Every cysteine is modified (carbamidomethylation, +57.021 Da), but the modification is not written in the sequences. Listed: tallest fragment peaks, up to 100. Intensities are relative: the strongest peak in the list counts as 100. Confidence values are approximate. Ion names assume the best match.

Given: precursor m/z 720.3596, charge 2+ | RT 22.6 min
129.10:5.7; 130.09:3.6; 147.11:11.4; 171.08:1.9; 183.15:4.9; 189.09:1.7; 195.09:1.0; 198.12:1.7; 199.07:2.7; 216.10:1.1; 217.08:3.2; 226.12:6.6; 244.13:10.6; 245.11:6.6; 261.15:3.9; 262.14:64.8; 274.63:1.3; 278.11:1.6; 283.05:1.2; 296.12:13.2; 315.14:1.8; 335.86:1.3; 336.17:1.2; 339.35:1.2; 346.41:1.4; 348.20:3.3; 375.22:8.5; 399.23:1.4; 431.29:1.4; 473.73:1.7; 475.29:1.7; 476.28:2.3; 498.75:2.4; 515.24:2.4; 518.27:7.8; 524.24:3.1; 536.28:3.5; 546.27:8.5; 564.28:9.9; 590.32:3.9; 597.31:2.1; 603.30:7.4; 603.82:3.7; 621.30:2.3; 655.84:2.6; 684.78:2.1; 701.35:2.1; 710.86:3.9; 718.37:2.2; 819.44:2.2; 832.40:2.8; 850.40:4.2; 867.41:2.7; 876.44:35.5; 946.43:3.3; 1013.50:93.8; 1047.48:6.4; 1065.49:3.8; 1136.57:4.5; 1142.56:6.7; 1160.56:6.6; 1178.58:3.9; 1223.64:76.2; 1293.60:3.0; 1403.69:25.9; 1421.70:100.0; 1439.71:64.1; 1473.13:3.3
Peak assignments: 147.11 y1, 262.14 y2, 375.22 y3, 476.28 y4, 590.32 y5, 718.37 y6, 876.44 y8, 1013.50 y9, 1223.64 y11, 655.84 y12 2+, 217.08 b2, 564.28 b5, 621.30 b6, 850.40 b8, 1065.49 b10, 1178.58 b11, 1293.60 b12, 130.09 y1-NH3, 244.13 y2-H2O, 245.11 y2-NH3, 701.35 y6-NH3, 498.75 y9-NH3 2+, 603.82 y11-NH3 2+, 199.07 b2-H2O, 296.12 b3-H2O, 546.27 b5-H2O, 832.40 b8-H2O, 946.43 b9-H2O, 473.73 b9-H2O 2+, 1047.48 b10-H2O, 524.24 b10-H2O 2+, 1160.56 b11-H2O, 189.09 a2, 536.28 a5, 1439.71 prec, 195.09 internal HG, 216.10 internal NT, 348.20 internal PLH
First choice: ESPLHGTQNTIN[Deamidated]K
Estimated probability: 0.99
PTMs: deamidation on N12
Calculated mass: 1438.7052 Da
Bonds covered: 11 of 12
Protein: Avidin (AVD, P02701)
Location: 70-82
Observed mass: 1438.705 Da
Order taken from the database: P3-L4

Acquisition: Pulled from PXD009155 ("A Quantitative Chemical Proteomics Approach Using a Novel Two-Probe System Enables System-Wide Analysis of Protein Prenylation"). The study covers Homo sapiens and Mus musculus. The peptides result from digestion with trypsin. The instrument in this experiment was Q Exactive.